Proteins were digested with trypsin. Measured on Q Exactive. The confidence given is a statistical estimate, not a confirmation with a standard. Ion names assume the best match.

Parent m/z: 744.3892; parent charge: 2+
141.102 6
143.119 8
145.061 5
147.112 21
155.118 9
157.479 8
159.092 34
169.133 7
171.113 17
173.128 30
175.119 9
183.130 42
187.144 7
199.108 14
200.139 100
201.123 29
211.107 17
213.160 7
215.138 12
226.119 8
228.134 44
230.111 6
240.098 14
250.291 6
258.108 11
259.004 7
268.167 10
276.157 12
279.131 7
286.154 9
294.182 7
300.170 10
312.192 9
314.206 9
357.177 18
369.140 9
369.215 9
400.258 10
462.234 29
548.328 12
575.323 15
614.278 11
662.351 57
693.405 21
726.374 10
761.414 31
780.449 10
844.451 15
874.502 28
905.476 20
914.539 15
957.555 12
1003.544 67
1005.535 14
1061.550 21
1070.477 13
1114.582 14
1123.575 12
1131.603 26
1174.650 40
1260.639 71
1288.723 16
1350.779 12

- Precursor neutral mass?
  Neutral mass = 2 × (m/z − 1.00728) = 1486.764 Da.

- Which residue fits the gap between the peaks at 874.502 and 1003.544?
  The peaks are 129.042 apart, matching glutamate (E) with residue mass 129.043.

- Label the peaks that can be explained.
  147.112 (y1), 276.157 (y2), 462.234 (y3), 575.323 (y4), 662.351 (y5), 761.414 (y6), 874.502 (y7), 1003.544 (y8), 1131.603 (y9), 1260.639 (y10), 228.134 (b2), 357.177 (b3), 614.278 (b5), 1114.582 (y9-17), 211.107 (b2-17), 200.139 (a2), 173.128 (int. SL-28), 201.123 (int. SL), 213.160 (int. LV), 230.111 (int. EQ-28), 240.098 (int. EQ-18), 258.108 (int. EQ), 300.170 (int. LW), 159.092 (Imm-W)

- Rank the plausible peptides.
    NLEQELVSLWEK	0.99

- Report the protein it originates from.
  Pumilio homolog 24 (APUM24, Q9LRZ3), residues 86 to 97; it is shared, with other genes numbering 1.

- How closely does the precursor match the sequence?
  Theoretical m/z = 744.3907, thus error = -2.0 ppm.

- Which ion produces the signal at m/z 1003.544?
  At m/z 1003.544 the ion is y8, which denotes the last 8 residues (ELVSLWEK), charge 1+.